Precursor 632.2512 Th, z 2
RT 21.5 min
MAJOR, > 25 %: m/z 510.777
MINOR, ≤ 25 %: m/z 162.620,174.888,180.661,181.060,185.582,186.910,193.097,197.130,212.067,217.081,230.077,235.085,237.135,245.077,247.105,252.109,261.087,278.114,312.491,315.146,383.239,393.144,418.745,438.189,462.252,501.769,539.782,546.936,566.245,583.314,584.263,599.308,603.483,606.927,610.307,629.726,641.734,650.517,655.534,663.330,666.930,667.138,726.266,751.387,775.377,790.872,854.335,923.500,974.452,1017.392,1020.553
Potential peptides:
1) NHWQC[+57.0215]QYNN, 99%
PTMs: carbamidomethylation on C5
Chemical formula: C53H70N18O17S
Precursor mass error: -0.7 ppm
Intensity explained: 24%
Bond coverage: 6 of 8
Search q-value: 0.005
From protein: E1 ubiquitin-activating enzyme (LOC113094692, A0A6P6P543)
Specificity: one end was not made by the enzyme
Order taken from the database: N1-H2
Fragment matches: 247.105 -> y2, 252.109 -> b2, 438.189 -> b3, 566.245 -> b4, 726.266 -> b5, 854.335 -> b6, 1017.392 -> b7, 230.077 -> y2-NH3, 393.144 -> y3-NH3, 235.085 -> b2-NH3

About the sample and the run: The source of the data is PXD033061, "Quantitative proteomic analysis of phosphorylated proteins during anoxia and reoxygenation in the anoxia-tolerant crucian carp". The sample was taken from Carassius carassius. Sample details: material: brain; extract: phosphopeptides (TiO2 enrichment). Digestion: trypsin. Which instrument? Q Exactive.